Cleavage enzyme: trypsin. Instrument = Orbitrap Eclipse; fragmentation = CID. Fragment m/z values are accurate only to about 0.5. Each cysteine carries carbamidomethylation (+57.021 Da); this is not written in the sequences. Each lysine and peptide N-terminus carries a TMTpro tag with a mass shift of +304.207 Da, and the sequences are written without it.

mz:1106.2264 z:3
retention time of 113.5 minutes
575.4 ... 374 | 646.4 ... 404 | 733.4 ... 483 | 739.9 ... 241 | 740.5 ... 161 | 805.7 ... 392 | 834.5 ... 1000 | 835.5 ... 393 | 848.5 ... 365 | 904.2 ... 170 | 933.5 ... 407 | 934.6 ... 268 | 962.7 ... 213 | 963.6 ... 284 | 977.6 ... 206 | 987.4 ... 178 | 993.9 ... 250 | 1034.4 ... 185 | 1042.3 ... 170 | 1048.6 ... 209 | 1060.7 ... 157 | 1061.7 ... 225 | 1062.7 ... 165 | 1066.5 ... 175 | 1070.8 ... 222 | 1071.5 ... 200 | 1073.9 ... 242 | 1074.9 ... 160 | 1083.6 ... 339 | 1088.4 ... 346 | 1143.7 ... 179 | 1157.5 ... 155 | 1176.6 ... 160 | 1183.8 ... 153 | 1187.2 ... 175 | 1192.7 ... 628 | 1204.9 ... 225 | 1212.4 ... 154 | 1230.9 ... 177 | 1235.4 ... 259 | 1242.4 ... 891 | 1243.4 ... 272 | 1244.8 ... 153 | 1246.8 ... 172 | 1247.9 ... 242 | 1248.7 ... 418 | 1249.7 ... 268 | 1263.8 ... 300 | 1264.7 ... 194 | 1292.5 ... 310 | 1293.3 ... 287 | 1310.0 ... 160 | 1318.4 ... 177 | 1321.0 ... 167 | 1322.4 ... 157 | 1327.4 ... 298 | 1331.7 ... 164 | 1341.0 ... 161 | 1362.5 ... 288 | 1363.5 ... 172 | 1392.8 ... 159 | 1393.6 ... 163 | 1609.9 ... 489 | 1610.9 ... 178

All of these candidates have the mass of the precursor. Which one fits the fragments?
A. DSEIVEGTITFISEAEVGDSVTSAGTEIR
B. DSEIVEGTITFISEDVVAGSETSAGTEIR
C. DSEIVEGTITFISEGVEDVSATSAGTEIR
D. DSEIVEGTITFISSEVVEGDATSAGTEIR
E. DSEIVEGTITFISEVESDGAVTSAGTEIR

Chosen: E (DSEIVEGTITFISEVESDGAVTSAGTEIR). The number of matched b and y ions is 13 for A, 12 for B, 11 for C, 11 for D and 16 for E.

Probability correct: 99%
Labelled peaks:
575.4: y5
646.4: y6
733.4: y7
834.5: y8
933.5: y9
1061.7: y11
1176.6: y12
1263.8: y13
1392.8: y14
1235.4: y24(2+)
848.5: b5
977.6: b6
1248.7: b9
1609.9: b12
805.7: b12(2+)
1192.7: b20(2+)
1242.4: b21(2+)
1292.5: b22(2+)
1183.8: b20-H2O(2+)
1327.4: b23-H2O(2+)
835.5: y8 M+1
934.6: y9 M+1
1062.7: y11 M+1
1249.7: b9 M+1
1264.7: y13 M+1
1393.6: y14 M+1
1610.9: b12 M+1